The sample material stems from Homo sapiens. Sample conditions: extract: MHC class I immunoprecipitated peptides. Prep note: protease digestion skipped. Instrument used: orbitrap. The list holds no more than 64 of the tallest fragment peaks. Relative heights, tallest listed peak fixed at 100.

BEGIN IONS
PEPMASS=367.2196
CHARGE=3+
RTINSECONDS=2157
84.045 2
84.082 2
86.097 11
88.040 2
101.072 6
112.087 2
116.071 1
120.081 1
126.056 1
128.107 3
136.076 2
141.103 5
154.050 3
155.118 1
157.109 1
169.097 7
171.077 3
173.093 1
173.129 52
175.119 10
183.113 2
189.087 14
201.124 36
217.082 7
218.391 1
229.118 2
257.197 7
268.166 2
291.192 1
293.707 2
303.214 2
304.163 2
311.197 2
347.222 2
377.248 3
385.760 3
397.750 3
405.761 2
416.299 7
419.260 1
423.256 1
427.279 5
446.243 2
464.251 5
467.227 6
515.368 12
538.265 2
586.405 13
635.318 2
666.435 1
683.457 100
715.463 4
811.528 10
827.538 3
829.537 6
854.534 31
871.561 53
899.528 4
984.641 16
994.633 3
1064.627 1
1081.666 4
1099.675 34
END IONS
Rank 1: TVSEPAVIKR [almost certain]
Calculated mass: 1098.6397 Da | Precursor mass error: -2.5 ppm | Bonds covered: 7 of 9 | Protein's organism: Homo sapiens | Observed mass: 1098.637 Da
Assigned peaks: y6 (683.457), a2 (173.129), b2 (201.124), y5 (586.405), y4 (515.368), immonium L/I (86.097), y1 (175.119), int(SE) (217.082), int(PA) (169.097), y3 (416.299), int(PA-CO) (141.103), y8 (899.528), y7-H2O++ (397.750), int(PAV) (268.166), y2 (303.214), b2-H2O (183.113), immonium E-H2O (84.045), immonium K-NH3 (84.082), y5++ (293.707), immonium R-NH3 (112.087), y6-NH3 (666.435), y1-H2O (157.109)
Probable second peptide in the scan: STKFPAYER [z=3] - b2 (189.087), y2 (304.163), b4 (464.251), y3 (467.227), y4 (538.265), y5 (635.318)